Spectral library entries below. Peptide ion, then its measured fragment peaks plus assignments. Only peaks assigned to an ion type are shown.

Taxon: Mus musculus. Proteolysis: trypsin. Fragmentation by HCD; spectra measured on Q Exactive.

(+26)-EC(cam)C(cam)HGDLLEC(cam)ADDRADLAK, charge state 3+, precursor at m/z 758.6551
    200.139/0.121 "y(2)-H2O+"
    201.123/0.125 "y(2)-NH3+"
    218.149/0.623 "y(2)+"
    286.139/0.135 "int(GDL)"
    288.101/0.483 "a(2)+"
    298.096/0.196 "int(C(cam)H)"
    310.114/0.127 "int(HGD)"
    316.095/0.585 "b(2)+"
    331.233/0.563 "y(3)+"
    337.203/0.207 "y(6)++"
    343.172/0.146 "int(DRA)"
    393.120/0.312 "b(6)++"
    394.716/0.365 "y(7)++"
    448.132/0.159 "a(3)+"
    449.662/0.195 "b(7)++"
    458.199/0.284 "int(ADDR)"
    470.146/0.160 "int(C(cam)HGD)"
    476.127/0.285 "b(3)+"
    567.765/0.178 "y(10)++"
    585.189/0.234 "a(4)+"
    613.187/0.277 "b(4)+"
    670.203/0.144 "b(5)+"
    673.398/0.204 "y(6)+"
    767.222/0.149 "b(6)-H2O+"
    785.233/0.838 "b(6)+"
    788.425/0.291 "y(7)+"
    831.391/0.369 "y(15)++"
    870.320/0.248 "a(7)+"
    880.310/0.131 "b(7)-H2O+"
    898.315/1.000 "b(7)+"
    899.920/0.296 "y(16)++"
    903.452/0.256 "y(8)+"
    963.360/0.211 "b(16)-H2O++"
    972.367/0.996 "b(16)++"
    974.487/0.304 "y(9)+"
    979.941/0.200 "y(17)++"
    1011.402/0.462 "b(8)+"
    1028.911/0.289 "b(17)++"
    1064.428/0.284 "b(18)++"
    1117.483/0.151 "y(10)-NH3+"
    1134.519/0.419 "y(10)+"
    1140.443/0.353 "b(9)+"
    1263.562/0.412 "y(11)+"
    1486.533/0.144 "b(12)+"
Posterior probability: 0.90